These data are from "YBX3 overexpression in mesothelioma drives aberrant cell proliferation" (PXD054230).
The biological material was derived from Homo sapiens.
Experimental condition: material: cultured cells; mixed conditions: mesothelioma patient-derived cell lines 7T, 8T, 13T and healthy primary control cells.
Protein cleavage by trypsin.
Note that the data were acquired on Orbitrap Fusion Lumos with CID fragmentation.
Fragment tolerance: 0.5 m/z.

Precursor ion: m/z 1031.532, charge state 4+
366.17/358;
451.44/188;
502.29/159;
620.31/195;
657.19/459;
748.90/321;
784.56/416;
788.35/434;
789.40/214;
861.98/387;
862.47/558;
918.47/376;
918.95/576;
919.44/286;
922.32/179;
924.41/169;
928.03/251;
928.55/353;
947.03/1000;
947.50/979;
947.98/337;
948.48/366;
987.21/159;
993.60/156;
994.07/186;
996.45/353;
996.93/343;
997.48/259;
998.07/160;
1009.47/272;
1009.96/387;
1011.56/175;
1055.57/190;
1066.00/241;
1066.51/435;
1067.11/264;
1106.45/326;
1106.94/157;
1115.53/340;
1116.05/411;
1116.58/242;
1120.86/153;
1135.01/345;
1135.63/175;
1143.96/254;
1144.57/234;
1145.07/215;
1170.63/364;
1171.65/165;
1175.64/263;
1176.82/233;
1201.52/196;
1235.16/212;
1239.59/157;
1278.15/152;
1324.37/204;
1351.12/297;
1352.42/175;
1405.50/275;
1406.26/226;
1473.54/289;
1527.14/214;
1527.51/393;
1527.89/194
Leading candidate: (+304.21)-FQSSAVMALQEASEAYLVGLFEDTNLC(+57.02)AIHAK(+304.21) via the M+1 peak
Confidence: good
Modified residues: a TMTpro tag on the N-terminus, carbamidomethylation on C27 and a TMTpro tag on K32
Elemental formula: C171[13C]14H291N41[15N]4O56S2
Monoisotopic mass: 4121.1099 Da
Explained intensity: 26%
Backbone bonds with an ion: 11 of 31
Protein match: Histone H3.2 (H3C15, Q71DI3)
Location: 85-116
Neutral mass: 4122.099 Da (M+1 peak)
Stretches of unproven order: F1-V6, A8-L9, Q10-A12, S13-Y16, F21-L26, C27-A31
Ion assignments: y1 (451.44) | y6++ (502.29) | y12++ (861.98) | y13++ (918.47) | b6 (924.41) | y14++ (947.03) | b16++ (1009.96) | b7 (1055.57) | b17++ (1066.51) | y26+++ (1067.11) | b18++ (1116.05) | y17++ or b19-H2O++ (1135.01) | b19++ (1143.96) | b9 (1239.59) | y20++ (1278.15)